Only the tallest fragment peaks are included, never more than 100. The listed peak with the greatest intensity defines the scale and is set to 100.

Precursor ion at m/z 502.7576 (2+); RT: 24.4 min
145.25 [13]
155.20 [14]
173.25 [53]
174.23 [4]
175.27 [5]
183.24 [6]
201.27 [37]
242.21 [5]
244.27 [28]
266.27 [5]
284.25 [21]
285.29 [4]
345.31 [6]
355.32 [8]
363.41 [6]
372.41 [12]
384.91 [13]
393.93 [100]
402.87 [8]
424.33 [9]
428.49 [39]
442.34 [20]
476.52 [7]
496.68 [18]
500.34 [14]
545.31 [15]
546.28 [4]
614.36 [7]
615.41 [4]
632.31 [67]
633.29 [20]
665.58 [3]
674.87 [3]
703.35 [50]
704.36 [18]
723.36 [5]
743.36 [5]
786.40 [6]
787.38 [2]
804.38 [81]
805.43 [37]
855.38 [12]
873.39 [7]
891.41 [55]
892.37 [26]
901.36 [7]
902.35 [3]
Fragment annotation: 244.27 y2 +PK, 442.34 y4 +PT, 545.31 y5 +C, 632.31 y6 +S, 703.35 y7 +A, 804.38 y8 +T, 402.87 y8^2, 891.41 y9 +S, 201.27 b2 +LS, 424.33 y4-H2O, 614.36 y6-H2O, 786.40 y8-H2O, 873.39 y9-H2O, 183.24 b2-H2O, 284.25 b3-H2O, 355.32 b4-H2O, 743.36 b8-H2O, 173.25 a2, 633.29 y6 13C, 704.36 y7 13C, 805.43 y8 13C, 892.37 y9 13C
What it could be:
- LSTASCPTPK (0.99)
PTMs: none
Chemical formula: C42H73N11O15S
Calculated mass: 1003.5008 Da
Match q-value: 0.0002
Protein: Gephyrin (Gphn, Q8BUV3)
Location: 279-288
Organism: Mus musculus
Observed mass: 1003.501 Da
Order taken from the database: P7-T8, P9-K10

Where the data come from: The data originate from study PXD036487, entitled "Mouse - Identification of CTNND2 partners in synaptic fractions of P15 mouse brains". Organism of origin: Mus musculus. Experimental condition: strain: Swiss; material: brain synaptic membrane fraction; time: postnatal day 15. Proteins were proteolysed with trypsin. MS instrument: Orbitrap Fusion | fragmentation: HCD. Fragments were measured at unit resolution, so match them within 0.5 m/z.